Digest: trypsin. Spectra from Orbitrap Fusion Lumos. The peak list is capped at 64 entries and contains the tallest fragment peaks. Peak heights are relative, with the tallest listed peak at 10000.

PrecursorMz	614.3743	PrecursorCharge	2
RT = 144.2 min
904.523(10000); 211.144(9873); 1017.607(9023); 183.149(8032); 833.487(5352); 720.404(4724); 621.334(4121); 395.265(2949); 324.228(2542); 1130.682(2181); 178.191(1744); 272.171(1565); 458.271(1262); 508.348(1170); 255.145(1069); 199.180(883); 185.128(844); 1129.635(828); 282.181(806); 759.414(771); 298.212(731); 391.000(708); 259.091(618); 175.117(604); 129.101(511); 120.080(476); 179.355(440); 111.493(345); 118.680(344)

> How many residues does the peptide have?
Length: 11 residues.

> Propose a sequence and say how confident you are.
* PLIALVYSVPR (0.99)

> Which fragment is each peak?
y1 (175.117); a2 (183.149); internal IA (185.128); b2 (211.144); y2-NH3 (255.145); y2 (272.171); internal LIA (298.212); b3 (324.228); b4 (395.265); y4 (458.271); b5 (508.348); y5 (621.334); y6 (720.404); y7 (833.487); y8 (904.523); y9 (1017.607); y10 (1130.682)

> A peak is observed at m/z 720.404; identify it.
m/z 720.404: y6, the last 6 residues (VYSVPR), charge 1+.

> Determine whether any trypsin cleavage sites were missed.
No, none.

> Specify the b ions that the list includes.
b2, b3, b4 and b5.